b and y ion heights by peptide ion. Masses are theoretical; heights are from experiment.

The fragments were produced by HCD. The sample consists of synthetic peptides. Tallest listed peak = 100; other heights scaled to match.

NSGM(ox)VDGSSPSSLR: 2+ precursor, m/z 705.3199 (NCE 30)
175.12:8 = y1
202.08:18 = b2
259.10:20 = b3
288.20:3 = y2
375.24:3 = y3
406.14:33 = b4
462.27:3 = y4
502.75:1 = y10++
505.21:7 = b5
559.32:33 = y5
576.27:4 = y11++
604.78:2 = y12++
620.23:4 = b6
646.35:25 = y6
648.30:2 = y13++
733.38:12 = y7
790.41:56 = y8
851.32:1 = b9
905.43:100 = y9
1004.50:56 = y10
1151.54:6 = y11
1208.56:10 = y12

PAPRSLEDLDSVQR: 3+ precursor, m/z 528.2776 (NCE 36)
169.10:23 = b2
175.12:16 = y1
303.18:10 = y2
376.21:1 = b7++
402.25:9 = y3
422.25:1 = b4
433.72:10 = b8++
489.28:60 = y4
509.28:1 = b5
547.78:1 = b10++
604.30:49 = y5
622.37:3 = b6
659.34:2 = y11++
707.87:100 = y12++
717.39:23 = y6
743.39:49 = y13++
751.41:6 = b7
832.42:14 = y7
866.44:35 = b8
961.46:5 = y8
1074.54:2 = y9
1094.55:3 = b10
1161.57:9 = y10

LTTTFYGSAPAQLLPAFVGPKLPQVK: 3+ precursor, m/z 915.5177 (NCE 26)
147.11:4 = y1
215.14:23 = b2
246.18:2 = y2
316.19:7 = b3
417.23:7 = b4
471.29:22 = y4
564.30:8 = b5
584.38:3 = y5
640.89:22 = y12++
697.43:7 = y13++
727.37:6 = b6
753.97:2 = y14++
809.52:6 = y7
866.55:18 = y8
871.42:3 = b8
902.05:100 = y17++
937.57:26 = y18++
942.46:3 = b9
965.61:6 = y9
981.08:17 = y19++
1009.59:71 = y20++
1091.13:57 = y21++
1112.68:4 = y10
1215.18:8 = y23++
1265.71:5 = y24++
1280.77:62 = y12
1393.86:10 = y13

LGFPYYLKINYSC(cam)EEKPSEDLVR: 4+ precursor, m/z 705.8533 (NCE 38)
171.11:3 = b2
175.12:25 = y1
274.19:2 = y2
318.18:3 = b3
387.27:22 = y3
408.22:8 = y7++
415.23:2 = b4
472.26:4 = y8++
502.30:13 = y4
578.30:4 = b5
631.34:6 = y5
656.32:3 = y16+++
681.32:3 = y11++
718.37:11 = y6
724.84:7 = y12++
748.37:3 = y18+++
806.37:5 = y13++
815.43:100 = y7
863.39:8 = y14++
919.93:9 = y15++
943.52:12 = y8
983.98:10 = y16++
1040.52:7 = y17++
1072.56:7 = y9
1201.61:5 = y10
1361.64:5 = y11
1448.67:5 = y12
1725.77:4 = y14

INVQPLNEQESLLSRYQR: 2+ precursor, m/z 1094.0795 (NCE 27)
175.12:85 = y1
228.13:98 = b2
327.20:84 = b3
455.26:36 = b4
466.24:31 = y3
866.95:71 = y14++
908.48:45 = b8
935.54:33 = y7
980.52:59 = y16++
1022.57:100 = y8
1165.58:43 = b10
1279.68:57 = y10
1408.72:27 = y11
1732.90:26 = y14

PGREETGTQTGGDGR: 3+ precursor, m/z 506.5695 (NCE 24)
232.14:27 = y2
281.63:19 = y6++
335.66:5 = b6++
345.66:9 = y7++
364.17:5 = b7++
404.19:11 = y4
414.70:23 = b8++
461.21:86 = y5
478.73:70 = b9++
529.25:44 = b10++
562.26:100 = y6
569.27:8 = b5
643.78:16 = b13++
670.32:8 = b6
690.32:26 = y7
710.82:7 = y14++
727.34:12 = b7
828.38:24 = b8
956.44:11 = b9

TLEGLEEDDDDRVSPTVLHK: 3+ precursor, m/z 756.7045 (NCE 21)
147.11:15 = y1
215.14:56 = b2
284.17:3 = y2
344.18:12 = b3
401.20:8 = b4
514.29:10 = b5
691.36:7 = y12++
744.33:9 = b13++
748.87:30 = y13++
813.39:22 = y14++
877.91:51 = y15++
934.46:11 = y16++
962.97:68 = y17++
1027.49:100 = y18++
1061.50:7 = b19++

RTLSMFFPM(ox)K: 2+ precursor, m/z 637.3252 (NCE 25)
147.11:11 = y1
294.15:4 = y2
371.24:1 = b3
391.20:69 = y3
442.23:4 = b7++
490.75:5 = b8++
538.27:11 = y4
564.27:1 = b9++
589.31:5 = b5
736.38:19 = b6
816.38:1 = y6
883.45:100 = b7
1117.54:2 = y9
1127.54:9 = b9

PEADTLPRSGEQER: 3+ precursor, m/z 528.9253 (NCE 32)
175.12:5 = y1
227.10:17 = b2
298.14:3 = b3
413.17:4 = b4
432.22:2 = y3
479.74:6 = y8++
514.21:1 = b5
536.28:3 = y9++
586.80:38 = y10++
618.28:1 = y5
627.30:1 = b6
644.32:17 = y11++
679.84:100 = y12++
705.32:2 = y6
705.83:1 = b13++
744.36:92 = y13++
958.47:1 = y8

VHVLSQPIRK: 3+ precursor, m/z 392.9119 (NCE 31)
147.11:7 = y1
237.13:56 = b2
257.18:27 = y4++
268.66:2 = b5++
303.21:7 = y2
332.69:1 = b6++
336.20:35 = b3
364.72:4 = y6++
416.30:14 = y3
421.27:5 = y7++
449.29:14 = b4
470.80:7 = y8++
513.35:100 = y4
536.32:9 = b5
539.33:4 = y9++
641.41:4 = y5
664.38:2 = b6
728.44:15 = y6
841.53:5 = y7
940.59:1 = y8

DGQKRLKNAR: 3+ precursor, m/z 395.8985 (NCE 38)
173.06:10 = b2
175.12:100 = y1
246.16:17 = y2
293.16:3 = b5++
360.20:32 = y3
379.24:24 = y6++
443.29:56 = y7++
488.29:21 = y4
507.32:18 = y8++
535.83:28 = y9++
601.38:18 = y5

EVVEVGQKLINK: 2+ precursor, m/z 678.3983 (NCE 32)
147.11:11 = y1
229.12:100 = b2
261.16:32 = y2
328.19:24 = b3
374.24:11 = y3
400.75:3 = y7++
435.24:1 = b8++
450.29:10 = y8++
457.23:22 = b4
487.32:13 = y4
514.81:8 = y9++
556.30:4 = b5
564.34:20 = y10++
613.32:1 = b6
613.88:2 = y11++
615.42:9 = y5
741.38:1 = b7
743.48:3 = y6
800.50:39 = y7
869.47:1 = b8
899.57:21 = y8
982.56:6 = b9
1028.61:17 = y9
1095.64:2 = b10
1127.68:11 = y10
1209.68:1 = b11

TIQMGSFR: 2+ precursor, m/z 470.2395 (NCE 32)
175.12:10 = y1
215.14:16 = b2
322.19:11 = y2
343.20:5 = b3
409.22:2 = y3
466.24:37 = y4
597.28:47 = y5
725.34:100 = y6